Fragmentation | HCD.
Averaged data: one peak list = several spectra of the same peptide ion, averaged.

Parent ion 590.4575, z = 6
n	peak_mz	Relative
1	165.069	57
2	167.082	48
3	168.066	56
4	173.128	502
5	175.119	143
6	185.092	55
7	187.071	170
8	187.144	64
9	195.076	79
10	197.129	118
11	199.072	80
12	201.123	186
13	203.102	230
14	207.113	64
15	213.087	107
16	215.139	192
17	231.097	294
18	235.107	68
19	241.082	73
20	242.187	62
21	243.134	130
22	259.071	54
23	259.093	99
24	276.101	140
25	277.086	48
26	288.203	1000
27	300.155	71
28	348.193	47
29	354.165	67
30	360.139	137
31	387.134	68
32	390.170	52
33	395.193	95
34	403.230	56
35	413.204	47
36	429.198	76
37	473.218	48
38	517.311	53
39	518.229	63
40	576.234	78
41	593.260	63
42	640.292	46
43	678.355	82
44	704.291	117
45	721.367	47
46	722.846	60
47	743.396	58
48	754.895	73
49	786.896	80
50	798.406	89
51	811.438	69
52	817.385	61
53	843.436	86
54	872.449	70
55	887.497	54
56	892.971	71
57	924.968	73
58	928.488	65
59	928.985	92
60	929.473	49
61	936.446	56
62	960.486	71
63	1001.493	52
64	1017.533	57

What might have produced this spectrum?
ADLEM[Oxidation]QIESLTEELAYLKKNHEEEM[Oxidation]KDLR
Confidence: confident

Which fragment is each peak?
* 288.20 = y2
* 187.07 = b2
* 175.12 = y1
* 360.14 = int TEE
* 704.29 = b6
* 928.99 = y15-CH4SO²⁺+i
* 843.44 = y13²⁺
* 678.36 = y5
* 786.90 = y12²⁺
* 576.23 = b5
* 429.20 = b4
* 754.90 = y12-CH4SO²⁺
* 924.97 = y14²⁺
* 960.49 = y15²⁺
* 892.97 = y14-CH4SO²⁺
* 300.16 = b3
* 872.45 = y7-CH4SO
* 811.44 = y13-CH4SO²⁺
* 928.49 = y15-CH4SO²⁺
* 593.26 = y9-NH3²⁺
* 518.23 = int LEM[Oxidation]Q
* 722.85 = y11²⁺
* 743.40 = y6-CH4SO
* 936.45 = y7
* 403.23 = y3
* 1001.49 = y8-CH4SO
* 390.17 = int LEM[Oxidation]
* 929.47 = y15-CH4SO²⁺+2i
* 473.22 = int LTEE
* 721.37 = y17³⁺
* 348.19 = int LAY
* 640.29 = b6-CH4SO

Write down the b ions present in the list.
b2, b3, b4, b5 and b6.

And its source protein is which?
Keratin, type I cytoskeletal 10 (KRT10, P13645), residues 267 to 295.

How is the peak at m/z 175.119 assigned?
What appears at m/z 175.119 is y1, namely the last residue (R), charge 1+.